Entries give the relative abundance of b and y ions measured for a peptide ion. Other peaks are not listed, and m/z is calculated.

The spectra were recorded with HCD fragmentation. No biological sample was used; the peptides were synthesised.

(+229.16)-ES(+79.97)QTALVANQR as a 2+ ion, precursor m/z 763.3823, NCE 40
175.1190 100 "y1"
303.1775 25 "y2"
359.2128 91 "b1"
417.2205 18 "y3"
488.2576 43 "y4"
526.2112 6 "b2"
587.3260 23 "y5"
700.4100 32 "y6"
771.4471 35 "y7"
826.3546 11 "b5"
872.4948 31 "y8"
939.4386 15 "b6"
1000.5534 30 "y9"

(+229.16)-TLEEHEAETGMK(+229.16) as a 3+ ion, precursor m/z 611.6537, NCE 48
331.2179 35 "b1"
376.2757 30 "y1"
420.2267 37 "b5(2+)"
444.3019 35 "b2"
484.7480 11 "b6(2+)"
507.3162 9 "y2"
520.2665 3 "b7(2+)"
564.3377 20 "y3"
573.3445 90 "b3"
665.3854 15 "y4"
702.3871 100 "b4"
794.4280 5 "y5"
839.4460 3 "b5"
865.4651 4 "y6"
994.5077 1 "y7"

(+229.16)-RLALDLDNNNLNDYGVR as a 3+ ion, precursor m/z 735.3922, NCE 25
175.1190 11 "y1"
274.1874 3 "y2"
331.2088 5 "y3"
399.7554 100 "b5(2+)"
456.2974 8 "b6(2+)"
494.2722 61 "y4"
513.8109 89 "b7(2+)"
570.8323 16 "b8(2+)"
589.7811 3 "y10(2+)"
609.2991 8 "y5"
627.8538 24 "b9(2+)"
684.8753 39 "b10(2+)"
723.3420 34 "y6"
741.4173 24 "b11(2+)"
836.4261 18 "y7"
855.9523 95 "b13(2+)"
911.5876 3 "b6"
937.4839 5 "b14(2+)"
950.4690 13 "y8"
965.9946 8 "b15(2+)"
1015.5289 11 "b16(2+)"
1026.6145 8 "b7"
1064.5120 5 "y9"
1140.6575 5 "b8"
1178.5549 34 "y10"
1254.7003 3 "b9"
1293.5818 3 "y11"
1406.6659 34 "y12"

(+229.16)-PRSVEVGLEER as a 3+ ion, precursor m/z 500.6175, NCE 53
175.1190 100 "y1"
242.1657 25 "b2(2+)"
285.6817 11 "b3(2+)"
304.1616 50 "y2"
335.2159 4 "b4(2+)"
399.7372 34 "b5(2+)"
433.2041 9 "y3"
449.2714 5 "b6(2+)"
477.7821 13 "b7(2+)"
483.3241 3 "b2"
546.2882 4 "y4"
570.3561 2 "b3"
603.3097 19 "y5"
669.4245 2 "b4"
702.3781 9 "y6"
798.4671 13 "b5"
831.4207 4 "y7"
897.5355 2 "b6"
930.4891 2 "y8"
954.5570 4 "b7"
1017.5211 4 "y9"